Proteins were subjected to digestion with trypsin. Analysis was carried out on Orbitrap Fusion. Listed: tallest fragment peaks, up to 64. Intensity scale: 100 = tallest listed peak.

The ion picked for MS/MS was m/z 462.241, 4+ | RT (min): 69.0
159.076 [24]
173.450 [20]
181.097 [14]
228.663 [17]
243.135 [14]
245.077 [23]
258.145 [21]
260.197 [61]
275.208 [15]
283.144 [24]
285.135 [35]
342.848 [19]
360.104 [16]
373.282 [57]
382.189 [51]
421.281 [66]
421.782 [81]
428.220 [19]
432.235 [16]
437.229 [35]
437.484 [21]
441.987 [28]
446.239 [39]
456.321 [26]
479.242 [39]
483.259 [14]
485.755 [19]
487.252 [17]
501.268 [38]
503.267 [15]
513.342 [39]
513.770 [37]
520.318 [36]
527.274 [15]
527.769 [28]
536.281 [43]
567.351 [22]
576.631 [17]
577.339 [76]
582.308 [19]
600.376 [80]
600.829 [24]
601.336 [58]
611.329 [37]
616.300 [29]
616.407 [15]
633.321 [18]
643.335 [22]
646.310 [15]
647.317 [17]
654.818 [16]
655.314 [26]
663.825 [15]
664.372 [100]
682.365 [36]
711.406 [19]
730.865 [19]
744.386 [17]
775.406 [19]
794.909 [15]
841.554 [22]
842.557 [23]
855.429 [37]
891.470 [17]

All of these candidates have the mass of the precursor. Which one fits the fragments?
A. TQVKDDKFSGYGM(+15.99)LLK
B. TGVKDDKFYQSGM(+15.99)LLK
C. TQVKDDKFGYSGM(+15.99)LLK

B, peptide TGVKDDKFYQSGM(+15.99)LLK.

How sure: 99%
Peak assignments: y2 260.197; y3 373.282; y4 520.318; y5 577.339; y6 664.372; y12(2+) 730.865; y13(2+) 794.909; y15(3+) 582.308; b2 159.076; b3 258.145; b5 501.268; b6 616.300; b7 744.386; b8 891.470; b8(2+) 446.239; b9(2+) 527.769; b12(2+) 663.825; y4-CH4SO 456.321; y5-CH4SO 513.342; y6-CH4SO 600.376; y7-NH3 775.406; b5-H2O 483.259; b8-H2O(2+) 437.229; b12-H2O(2+) 654.818; b12-NH3(2+) 655.314; int KDDK 487.252
Looks chimeric with: HFPPYDEDPKELVKK, 4+, precursor 461.24. Ions: y2 275.208; b2 285.135; b3 382.189; b4 479.242; y5 616.407; y7 841.554